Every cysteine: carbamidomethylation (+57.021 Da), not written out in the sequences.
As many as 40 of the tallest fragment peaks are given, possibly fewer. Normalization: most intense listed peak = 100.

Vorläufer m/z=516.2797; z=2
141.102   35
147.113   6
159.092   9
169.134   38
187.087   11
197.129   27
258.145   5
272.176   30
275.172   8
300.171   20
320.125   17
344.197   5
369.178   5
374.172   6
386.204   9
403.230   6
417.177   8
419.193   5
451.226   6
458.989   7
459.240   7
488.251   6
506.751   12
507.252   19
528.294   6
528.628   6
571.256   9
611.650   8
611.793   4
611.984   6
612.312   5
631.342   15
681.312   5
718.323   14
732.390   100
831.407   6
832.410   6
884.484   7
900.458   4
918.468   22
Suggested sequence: LWTDIQQK
Conf.: very high
Molecular formula: C47H74N12O14 | Calculated mass: 1030.5447 Da | Share of listed intensity explained: 45% | Precursor neutral mass: 1030.545 Da | Order not fixed by the main ion series: D4-I5
Fragment ions: 147.113 y1, 275.172 y2, 403.230 y3, 631.342 y5, 732.390 y6, 918.468 y7, 300.171 b2, 258.145 y2-NH3, 386.204 y3-NH3, 900.458 y7-H2O, 451.226 y7-NH3++, 272.176 a2, 159.092 W immonium

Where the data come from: Species in the dataset: Homo sapiens and Mus musculus. Recorded for this sample: genotype: JMJD5 catalytically dead mutant. Peptides were produced with trypsin as the protease. Fragmentation was carried out by HCD, with Orbitrap Fusion Lumos as the instrument.